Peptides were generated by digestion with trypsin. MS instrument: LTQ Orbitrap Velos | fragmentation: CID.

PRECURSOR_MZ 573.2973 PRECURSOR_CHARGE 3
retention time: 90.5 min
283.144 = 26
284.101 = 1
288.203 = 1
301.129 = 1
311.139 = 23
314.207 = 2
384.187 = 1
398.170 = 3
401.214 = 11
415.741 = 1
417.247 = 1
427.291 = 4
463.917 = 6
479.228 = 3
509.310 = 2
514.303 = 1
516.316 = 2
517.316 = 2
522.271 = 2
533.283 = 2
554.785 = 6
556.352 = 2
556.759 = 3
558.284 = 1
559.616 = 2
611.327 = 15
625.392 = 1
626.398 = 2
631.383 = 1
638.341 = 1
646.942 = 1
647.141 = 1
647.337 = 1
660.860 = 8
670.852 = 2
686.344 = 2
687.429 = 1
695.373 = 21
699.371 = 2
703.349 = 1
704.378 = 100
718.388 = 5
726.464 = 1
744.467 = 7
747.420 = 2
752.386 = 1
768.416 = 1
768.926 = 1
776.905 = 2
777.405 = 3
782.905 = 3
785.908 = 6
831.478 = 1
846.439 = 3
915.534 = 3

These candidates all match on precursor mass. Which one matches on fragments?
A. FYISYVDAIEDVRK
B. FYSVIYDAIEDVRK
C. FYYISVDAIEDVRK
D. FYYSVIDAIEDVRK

Select B (FYSVIYDAIEDVRK).

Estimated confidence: 0.99
Peaks accounted for:
y12++ 704.378
a2 283.144
b2 311.139
y12-H2O++ 695.373
y10++ 611.327
y11++ 660.860
y13++ 785.908
y9++ 554.785
b4-H2O 479.228
b3 398.170
y13-H2O++ M+1 777.405
y13-H2O++ 776.905
y7++ 415.741